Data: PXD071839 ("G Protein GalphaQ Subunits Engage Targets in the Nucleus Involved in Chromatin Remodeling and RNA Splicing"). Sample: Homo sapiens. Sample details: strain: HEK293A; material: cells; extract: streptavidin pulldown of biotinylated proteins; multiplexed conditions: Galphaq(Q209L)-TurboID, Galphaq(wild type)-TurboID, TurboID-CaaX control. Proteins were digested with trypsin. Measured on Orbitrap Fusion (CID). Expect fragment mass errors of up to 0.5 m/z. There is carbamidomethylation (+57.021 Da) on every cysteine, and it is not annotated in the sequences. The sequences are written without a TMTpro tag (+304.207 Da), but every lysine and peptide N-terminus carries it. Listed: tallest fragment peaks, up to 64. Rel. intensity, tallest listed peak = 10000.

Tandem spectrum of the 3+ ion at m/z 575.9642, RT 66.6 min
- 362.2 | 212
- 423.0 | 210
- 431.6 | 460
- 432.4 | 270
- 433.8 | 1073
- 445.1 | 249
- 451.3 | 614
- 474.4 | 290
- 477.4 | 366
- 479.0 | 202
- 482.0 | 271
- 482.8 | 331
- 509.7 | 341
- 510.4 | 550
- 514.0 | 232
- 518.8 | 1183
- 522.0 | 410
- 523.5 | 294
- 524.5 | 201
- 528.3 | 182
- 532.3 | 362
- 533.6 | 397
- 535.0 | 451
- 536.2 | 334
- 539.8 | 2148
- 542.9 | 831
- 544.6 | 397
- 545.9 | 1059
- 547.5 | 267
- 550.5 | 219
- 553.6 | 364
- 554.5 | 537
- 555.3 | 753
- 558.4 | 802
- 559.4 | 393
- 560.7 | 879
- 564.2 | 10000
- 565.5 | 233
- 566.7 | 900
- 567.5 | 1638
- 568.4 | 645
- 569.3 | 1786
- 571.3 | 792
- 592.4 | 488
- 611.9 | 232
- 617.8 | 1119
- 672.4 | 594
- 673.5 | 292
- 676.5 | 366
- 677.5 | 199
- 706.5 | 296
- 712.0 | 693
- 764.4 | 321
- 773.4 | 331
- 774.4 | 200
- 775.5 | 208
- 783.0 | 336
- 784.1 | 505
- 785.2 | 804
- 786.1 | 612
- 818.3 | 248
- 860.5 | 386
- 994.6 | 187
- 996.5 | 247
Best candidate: STVNCSTTPVAER
Conf.: 99%
Modifications: only the fixed ones
Precursor error: +1.1 ppm
Bond coverage: 6 of 12
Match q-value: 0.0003
Taxon: Homo sapiens
Order not fixed by the main ion series: S1-V3, P9-R13
What each peak is: b5++ 433.8; b7-H2O++ 518.8; a3 564.2; b8-H2O++ 569.3; y5 571.3; b3 592.4; y11++ or b9-H2O++ 617.8; y6 672.4; y6 iso1 673.5; b4 706.5; y7 773.4; y7 iso1 774.4; y8 860.5